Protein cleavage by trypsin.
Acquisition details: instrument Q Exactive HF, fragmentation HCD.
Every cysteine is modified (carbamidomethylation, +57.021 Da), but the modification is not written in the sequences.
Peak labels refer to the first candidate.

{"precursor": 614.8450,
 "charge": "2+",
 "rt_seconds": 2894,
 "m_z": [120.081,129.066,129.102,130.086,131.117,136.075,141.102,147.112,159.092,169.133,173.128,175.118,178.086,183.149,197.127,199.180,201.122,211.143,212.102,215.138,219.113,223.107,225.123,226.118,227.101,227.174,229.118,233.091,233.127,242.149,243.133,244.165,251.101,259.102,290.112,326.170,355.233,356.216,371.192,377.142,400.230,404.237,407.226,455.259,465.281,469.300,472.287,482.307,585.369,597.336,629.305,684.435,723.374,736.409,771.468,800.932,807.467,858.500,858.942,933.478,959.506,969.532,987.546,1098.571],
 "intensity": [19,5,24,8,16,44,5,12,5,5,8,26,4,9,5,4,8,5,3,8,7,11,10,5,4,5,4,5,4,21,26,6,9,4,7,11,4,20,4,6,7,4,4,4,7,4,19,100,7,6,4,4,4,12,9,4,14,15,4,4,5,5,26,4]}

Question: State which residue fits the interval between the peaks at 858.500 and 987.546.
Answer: A gap of 129.046 fits glutamate (E), residue mass 129.043.

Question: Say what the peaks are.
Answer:
y9 987.546
y1 175.118
b2 242.149
y4 472.287
y8 858.500
b2-NH3 225.123
y7 771.468
y5 585.369
y9-H2O 969.532
y6 684.435
y10-NH3 1098.571
b3 371.192
y4-NH3 455.259

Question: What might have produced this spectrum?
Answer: {"LQESSVIPLSR": "very strong, 99%"}